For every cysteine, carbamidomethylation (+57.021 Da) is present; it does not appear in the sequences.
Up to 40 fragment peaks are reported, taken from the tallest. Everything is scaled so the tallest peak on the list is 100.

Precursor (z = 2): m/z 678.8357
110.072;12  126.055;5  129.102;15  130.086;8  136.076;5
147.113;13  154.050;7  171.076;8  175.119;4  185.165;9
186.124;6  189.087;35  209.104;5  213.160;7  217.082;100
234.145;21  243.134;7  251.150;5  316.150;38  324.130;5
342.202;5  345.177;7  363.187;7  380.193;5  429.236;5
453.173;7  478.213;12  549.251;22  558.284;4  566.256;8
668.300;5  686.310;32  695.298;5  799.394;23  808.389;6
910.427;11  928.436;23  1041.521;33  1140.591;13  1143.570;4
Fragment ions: 110.072 [H immonium], 129.102 [y1-H2O], 130.086 [y1-NH3], 147.113 [y1], 185.165 [int(VL-CO)], 189.087 [a2], 209.104 [int(HA)], 213.160 [int(VL)], 217.082 [b2], 234.145 [y2], 243.134 [int(LE)], 251.150 [int(LH)], 316.150 [b3], 324.130 [int(HAD)], 342.202 [int(EVL)], 345.177 [y3-H2O], 363.187 [y3], 380.193 [int(ELH)], 429.236 [b4], 453.173 [int(HADE)], 478.213 [y4], 549.251 [y5], 668.300 [y6-H2O], 686.310 [y6], 799.394 [y7], 910.427 [y8-H2O], 928.436 [y8], 1041.521 [y9], 1140.591 [y10]
Hits: {"SEVLELHADESK": "99%"}
PTMs: none
Theoretical neutral mass: 1355.6569 Da
Intensity explained: 89%
Cleavages seen: 10 of 11
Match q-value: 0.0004
Observed mass: 1355.657 Da
Order not shown by the fragments: S1-E2

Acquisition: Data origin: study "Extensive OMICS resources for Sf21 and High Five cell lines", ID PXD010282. Species in the dataset: Spodoptera frugiperda and Trichoplusia ni. Conditions of this sample: strain: Sf21; material: cells; extract: tryptic peptides, high pH reversed-phase prefractionated; method: MaxQuant Andromeda peak list, HCD FTMS. Protease: trypsin. Peaks come from MaxQuant's processed lists, in which most multiply charged fragments are given as 1+.